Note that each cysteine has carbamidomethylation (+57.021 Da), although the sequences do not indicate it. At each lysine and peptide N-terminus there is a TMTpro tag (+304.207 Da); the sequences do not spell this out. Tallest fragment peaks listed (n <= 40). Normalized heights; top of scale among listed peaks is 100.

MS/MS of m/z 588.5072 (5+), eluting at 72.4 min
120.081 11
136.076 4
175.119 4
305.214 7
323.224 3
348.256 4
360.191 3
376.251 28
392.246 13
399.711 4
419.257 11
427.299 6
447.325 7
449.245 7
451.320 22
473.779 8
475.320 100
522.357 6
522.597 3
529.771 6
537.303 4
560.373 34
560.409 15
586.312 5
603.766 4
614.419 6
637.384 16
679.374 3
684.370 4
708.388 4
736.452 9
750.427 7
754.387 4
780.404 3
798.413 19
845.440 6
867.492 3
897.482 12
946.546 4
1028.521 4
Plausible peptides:
  NPYHNQIHAADVTQTVHCFLLR (90%)
Modifications: only the fixed ones; Molecular formula: C124[13C]7H201N37[15N]2O36S; Monoisotopic mass: 2937.4993 Da; Error: +0.1 ppm; Backbone bonds with an ion: 9 of 21; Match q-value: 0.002; Protein match: Dual specificity calcium/calmodulin-dependent 3',5'-cyclic nucleotide phosphodiesterase 1B (Pde1b, Q01065); Order not fixed by the main ion series: P2-Y3, H4-Q6, H8-A9, A10-D11, V12-V16, C18-L21
Identified fragments: 120.081 imm F; 419.257 b1; 305.214 intact tag; 529.771 b6++; 845.440 y6; 586.312 b7++; 708.388 y5; 175.119 y1; 136.076 imm Y; 399.711 b4-H2O++; 780.404 y13++; 679.374 b3; 522.597 b11+++

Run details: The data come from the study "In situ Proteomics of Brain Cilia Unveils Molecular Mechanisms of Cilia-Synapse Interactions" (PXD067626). The sample under study is from Mus musculus. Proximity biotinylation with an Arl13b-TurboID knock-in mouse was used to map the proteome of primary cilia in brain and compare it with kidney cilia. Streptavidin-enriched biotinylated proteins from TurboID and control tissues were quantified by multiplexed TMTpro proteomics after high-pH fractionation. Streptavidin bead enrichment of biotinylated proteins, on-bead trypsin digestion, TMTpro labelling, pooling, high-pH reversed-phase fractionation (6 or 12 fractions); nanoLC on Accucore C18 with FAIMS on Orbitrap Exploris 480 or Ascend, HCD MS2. Experimental condition: extract: streptavidin-enriched biotinylated proteins; fraction: fraction 10. The peptides result from digestion with trypsin. Fragmentation used: HCD.